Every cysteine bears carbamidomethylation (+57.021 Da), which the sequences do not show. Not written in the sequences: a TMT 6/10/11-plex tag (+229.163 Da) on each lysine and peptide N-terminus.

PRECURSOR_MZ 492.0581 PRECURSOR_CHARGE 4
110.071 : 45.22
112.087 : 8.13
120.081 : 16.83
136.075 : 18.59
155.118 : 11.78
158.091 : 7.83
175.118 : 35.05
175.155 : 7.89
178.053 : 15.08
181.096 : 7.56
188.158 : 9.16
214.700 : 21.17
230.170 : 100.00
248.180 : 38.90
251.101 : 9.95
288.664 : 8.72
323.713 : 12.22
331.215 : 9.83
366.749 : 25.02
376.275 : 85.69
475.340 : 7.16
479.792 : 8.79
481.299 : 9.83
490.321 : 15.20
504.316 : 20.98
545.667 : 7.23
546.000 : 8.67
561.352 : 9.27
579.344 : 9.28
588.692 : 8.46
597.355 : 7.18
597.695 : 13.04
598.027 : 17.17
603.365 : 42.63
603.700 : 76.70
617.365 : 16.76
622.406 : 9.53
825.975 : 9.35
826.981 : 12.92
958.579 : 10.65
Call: TFTAKPETVKR, fairly high
Mass error: +0.3 ppm
Explained intensity: 39%
Observed mass: 1964.203 Da
Peak identities: {"230.170": "cleaved tag", "175.118": "y1", "366.749": "y4++", "504.316": "b5++", "598.027": "b10+++ iso1", "120.081": "Imm-F", "617.365": "b7++", "597.695": "b10+++", "958.579": "y6", "331.215": "b1", "579.344": "b3", "479.792": "y6++", "546.000": "y10+++ iso1", "112.087": "Imm-R-NH3", "158.091": "y1-NH3", "545.667": "y10+++"}

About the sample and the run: Enzymatic digestion was performed using trypsin.